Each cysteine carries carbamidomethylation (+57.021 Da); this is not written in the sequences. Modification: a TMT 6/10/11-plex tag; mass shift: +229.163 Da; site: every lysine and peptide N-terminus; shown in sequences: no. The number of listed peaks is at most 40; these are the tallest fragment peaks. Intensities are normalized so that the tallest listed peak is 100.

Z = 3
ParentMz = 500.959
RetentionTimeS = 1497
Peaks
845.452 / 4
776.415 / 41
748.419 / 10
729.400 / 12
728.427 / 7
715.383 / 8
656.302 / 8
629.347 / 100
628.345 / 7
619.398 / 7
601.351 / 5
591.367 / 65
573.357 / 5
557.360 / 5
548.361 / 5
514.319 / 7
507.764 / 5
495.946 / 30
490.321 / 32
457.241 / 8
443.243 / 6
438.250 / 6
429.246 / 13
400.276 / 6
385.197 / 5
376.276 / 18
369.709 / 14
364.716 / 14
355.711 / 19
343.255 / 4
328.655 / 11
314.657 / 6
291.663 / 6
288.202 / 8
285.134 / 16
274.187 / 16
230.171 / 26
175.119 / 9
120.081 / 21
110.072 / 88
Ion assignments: imm H 110.072; whole tag 230.171; b(3)^2+ 328.655; y(1) 376.276; b(4)^2+ 385.197; y(3) 548.361; y(4) 619.398; b(3) 656.302
Ranking:
1. CEHLLATAK [98%]
Modifications: only the fixed ones
Elemental formula: C60[13C]8H115N15[15N]2O18S
Calculated monoisotopic mass: 1499.8536 Da
Matched intensity: 24%
Backbone bonds with an ion: 5 of 8
Observed mass: 1499.855 Da
Order taken from the database: C1-H3, T7-A8
Probable second peptide in the scan: LGNDFHTNK [z=3] - b(2) 400.276; y(2) 490.321; b(3) 514.319; y(3) 591.367; b(4) 629.347; y(4) 728.427; b(5) 776.415

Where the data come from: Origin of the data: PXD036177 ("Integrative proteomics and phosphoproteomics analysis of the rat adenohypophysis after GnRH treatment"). organism=Rattus norvegicus. Protein digestion was performed with trypsin. MS instrument: Q Exactive HF | fragmentation: HCD.